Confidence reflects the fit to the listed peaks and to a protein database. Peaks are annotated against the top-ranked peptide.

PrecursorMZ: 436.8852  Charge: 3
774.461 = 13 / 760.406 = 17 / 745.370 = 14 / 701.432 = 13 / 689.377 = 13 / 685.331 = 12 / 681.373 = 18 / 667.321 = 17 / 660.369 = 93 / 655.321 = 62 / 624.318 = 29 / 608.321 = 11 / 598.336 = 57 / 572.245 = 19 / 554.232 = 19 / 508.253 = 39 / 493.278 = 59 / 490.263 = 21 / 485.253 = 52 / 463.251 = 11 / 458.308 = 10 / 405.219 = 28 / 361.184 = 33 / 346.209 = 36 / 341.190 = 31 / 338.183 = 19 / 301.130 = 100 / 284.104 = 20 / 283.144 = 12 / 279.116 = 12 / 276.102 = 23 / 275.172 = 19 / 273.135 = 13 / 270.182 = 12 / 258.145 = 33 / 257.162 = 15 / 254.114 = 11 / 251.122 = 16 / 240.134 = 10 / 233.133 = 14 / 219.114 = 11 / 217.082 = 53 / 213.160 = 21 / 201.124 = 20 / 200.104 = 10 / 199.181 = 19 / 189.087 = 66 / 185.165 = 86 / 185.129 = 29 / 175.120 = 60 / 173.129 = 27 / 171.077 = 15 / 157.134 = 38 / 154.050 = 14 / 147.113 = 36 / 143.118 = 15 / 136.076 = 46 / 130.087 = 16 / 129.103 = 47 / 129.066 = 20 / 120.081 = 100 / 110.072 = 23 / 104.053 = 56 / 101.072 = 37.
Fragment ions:
147.11  y1 +K
275.17  y2 +Q
346.21  y3 +A
493.28  y4 +F
624.32  y5 +M
301.13  b2 +YH
572.25  b5 +PSS
685.33  b6 +I
129.10  y1-18
130.09  y1-17
257.16  y2-18
258.15  y2-17
554.23  b5-18
667.32  b6-18
273.14  a2
101.07  immonium Q
104.05  immonium M
110.07  immonium H
120.08  immonium F
136.08  immonium Y
Peptide call: YHPSSIMFAQK
Probability: 99%
Elemental formula: C60H89N15O16S; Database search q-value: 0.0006; Protein match: Uncharacterized protein (Esi_0099_0098, D8LUC9); Taxon: Ectocarpus siliculosus; Stretches of unproven order: Y1-H2, P3-S5

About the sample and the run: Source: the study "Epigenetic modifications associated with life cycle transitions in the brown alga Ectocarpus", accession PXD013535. The biological material was derived from Ectocarpus siliculosus. The sample: strain: Ec32; material: histones from isolated nuclei; extract: acid-extracted histones, SDS-PAGE gel band, protease digest. Proteolytic enzyme: trypsin. The instrument in this experiment was Q Exactive HF-X; ions were fragmented by HCD.